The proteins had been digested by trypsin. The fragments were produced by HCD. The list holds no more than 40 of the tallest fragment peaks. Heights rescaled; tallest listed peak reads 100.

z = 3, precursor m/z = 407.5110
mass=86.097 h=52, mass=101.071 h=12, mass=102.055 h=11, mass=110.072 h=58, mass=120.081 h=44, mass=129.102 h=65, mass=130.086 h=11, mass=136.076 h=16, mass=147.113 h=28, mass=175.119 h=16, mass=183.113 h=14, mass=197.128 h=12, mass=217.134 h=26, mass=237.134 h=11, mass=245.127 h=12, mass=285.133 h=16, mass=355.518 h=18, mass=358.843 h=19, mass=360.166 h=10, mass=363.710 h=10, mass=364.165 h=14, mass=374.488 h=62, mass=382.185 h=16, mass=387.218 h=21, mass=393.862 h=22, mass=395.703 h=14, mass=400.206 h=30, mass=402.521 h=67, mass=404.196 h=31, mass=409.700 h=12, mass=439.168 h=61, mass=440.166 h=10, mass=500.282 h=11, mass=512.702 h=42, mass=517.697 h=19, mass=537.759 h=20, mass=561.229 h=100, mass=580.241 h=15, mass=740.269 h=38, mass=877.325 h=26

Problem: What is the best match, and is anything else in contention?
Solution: VPFHC[Carbamidomethyl]SEC[Carbamidomethyl]GK - confident

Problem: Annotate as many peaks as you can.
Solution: 102.055 = immonium E, 110.072 = immonium H, 120.081 = immonium F, 129.102 = y1-H2O+, 130.086 = y1-NH3+, 147.113 = y1+, 197.128 = b2+, 217.134 = internal PF-CO, 245.127 = internal PF, 285.133 = internal FH, 364.165 = y3+, 374.488 = y9+++, 382.185 = internal PFH, 439.168 = y7++, 512.702 = y8++, 561.229 = y9++, 580.241 = y5+, 740.269 = y6+, 877.325 = y7+